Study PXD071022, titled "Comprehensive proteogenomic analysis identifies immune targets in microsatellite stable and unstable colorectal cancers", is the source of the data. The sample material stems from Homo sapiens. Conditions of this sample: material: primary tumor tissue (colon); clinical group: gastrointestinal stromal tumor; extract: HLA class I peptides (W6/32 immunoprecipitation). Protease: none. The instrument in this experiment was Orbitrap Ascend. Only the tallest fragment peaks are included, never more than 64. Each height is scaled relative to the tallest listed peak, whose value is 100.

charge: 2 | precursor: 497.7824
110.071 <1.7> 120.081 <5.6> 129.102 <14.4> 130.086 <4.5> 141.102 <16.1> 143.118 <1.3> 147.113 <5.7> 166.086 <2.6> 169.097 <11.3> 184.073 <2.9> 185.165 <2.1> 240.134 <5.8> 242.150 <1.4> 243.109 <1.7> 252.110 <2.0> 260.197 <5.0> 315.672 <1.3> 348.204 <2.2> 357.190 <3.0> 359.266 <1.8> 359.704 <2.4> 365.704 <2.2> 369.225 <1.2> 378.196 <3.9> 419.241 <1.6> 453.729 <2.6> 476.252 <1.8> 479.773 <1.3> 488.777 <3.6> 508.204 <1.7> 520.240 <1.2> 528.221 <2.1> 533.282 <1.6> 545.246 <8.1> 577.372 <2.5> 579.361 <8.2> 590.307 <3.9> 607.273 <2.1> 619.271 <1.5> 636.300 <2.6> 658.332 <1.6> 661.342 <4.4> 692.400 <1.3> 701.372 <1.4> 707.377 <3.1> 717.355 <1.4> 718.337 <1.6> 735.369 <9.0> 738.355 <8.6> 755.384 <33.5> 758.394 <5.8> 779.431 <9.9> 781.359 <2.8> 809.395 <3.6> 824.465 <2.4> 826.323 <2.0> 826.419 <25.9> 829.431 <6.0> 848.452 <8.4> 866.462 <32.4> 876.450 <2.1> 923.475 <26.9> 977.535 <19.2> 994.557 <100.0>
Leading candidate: KSSDFAVLK, confident
Mods: none
Calculated mass: 993.5495 Da
Error: +0.8 ppm
Bonds covered: 7 of 8
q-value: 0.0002
Source protein: Transport and Golgi organization protein 6 homolog (TANGO6, Q9C0B7)
Protein positions: 711-719
Species: Homo sapiens
Precursor neutral mass: 993.550 Da
Residues the ladder does not order: F5-A6
Matched peaks: 147.113: y1, 260.197: y2, 359.266: y3, 577.372: y5, 692.400: y6, 779.431: y7, 866.462: y8, 636.300: b6, 735.369: b7, 848.452: b8, 129.102: y1-H2O, 130.086: y1-NH3, 619.271: b6-NH3, 717.355: b7-H2O, 718.337: b7-NH3, 707.377: a7, 488.777: prec-H2O++, 994.557: prec, 120.081: immonium F
Another precursor seems to contribute: APAPIHNQF [z=2] - 166.086: y1, 169.097: b2, 240.134: b3, 545.246: y4, 658.332: y5, 701.372: b7, 755.384: y6, 826.419: y7, 829.431: b8, 923.475: y8